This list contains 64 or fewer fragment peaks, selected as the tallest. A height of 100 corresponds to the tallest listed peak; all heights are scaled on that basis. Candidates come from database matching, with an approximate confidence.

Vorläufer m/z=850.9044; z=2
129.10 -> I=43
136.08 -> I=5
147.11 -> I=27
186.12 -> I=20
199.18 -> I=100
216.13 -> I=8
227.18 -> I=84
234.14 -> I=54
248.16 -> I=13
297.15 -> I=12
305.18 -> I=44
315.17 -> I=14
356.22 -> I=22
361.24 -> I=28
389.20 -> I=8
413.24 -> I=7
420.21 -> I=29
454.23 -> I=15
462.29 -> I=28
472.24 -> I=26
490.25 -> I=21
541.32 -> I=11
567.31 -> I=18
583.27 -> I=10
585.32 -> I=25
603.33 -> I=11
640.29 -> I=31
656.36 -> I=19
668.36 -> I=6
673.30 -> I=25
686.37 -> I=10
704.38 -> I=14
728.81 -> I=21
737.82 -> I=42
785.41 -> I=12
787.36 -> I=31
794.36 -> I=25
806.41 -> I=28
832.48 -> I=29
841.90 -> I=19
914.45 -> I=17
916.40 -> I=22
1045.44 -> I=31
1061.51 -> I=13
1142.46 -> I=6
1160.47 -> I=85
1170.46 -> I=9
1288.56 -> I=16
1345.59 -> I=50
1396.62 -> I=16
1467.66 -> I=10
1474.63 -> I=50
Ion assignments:
- y1 +K, 147.11
- y2 +S, 234.14
- y3 +A, 305.18
- y4 +D, 420.21
- y5 +Y, 583.27
- y6 +G, 640.29
- y7 +F, 787.36
- y8 +E, 916.40
- y9 +E, 1045.44
- y10 +D, 1160.47
- y11 +K, 1288.56
- y12 +G, 1345.59
- y12(2+), 673.30
- y13 +E, 1474.63
- y13(2+), 737.82
- y14(2+) +L, 794.36
- b2 +LL, 227.18
- b3 +E, 356.22
- b4 +G, 413.24
- b6 +KD, 656.36
- b7 +E, 785.41
- b8 +E, 914.45
- b9 +F, 1061.51
- b12 +GYD, 1396.62
- b13 +A, 1467.66
- y1-18, 129.10
- y2-18, 216.13
- y10-18, 1142.46
- y13-18(2+), 728.81
- a2, 199.18
- prec-18(2+), 841.90
- int. GK, 186.12
- int. EGK-18, 297.15
- int. EGK, 315.17
- imm. Y, 136.08
Peptide candidates:
* LLEGKDEEFGYDASK	high, 99%
Error: +0.1 ppm; Matched intensity: 77%; Neutral mass: 1699.794 Da; Residues whose order the peaks leave open: none

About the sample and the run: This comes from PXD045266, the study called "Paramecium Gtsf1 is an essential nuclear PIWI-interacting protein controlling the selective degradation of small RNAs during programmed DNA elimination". The material is from Paramecium triaurelia. Anti-FLAG M2 agarose IP of whole-cell lysates; on-bead TCEP/MMTS reduction-alkylation and trypsin digestion; nano-LC RP-18 (0-35% ACN, 160 min) on an Orbitrap Elite with data-dependent MS/MS; label-free quantification. Sample details: strain: 51; material: whole cells; time: about 1.5 h before onset of autogamy; extract: anti-FLAG immunoprecipitation. Enzymatic digestion was performed using trypsin. Instrument | LTQ Orbitrap Elite.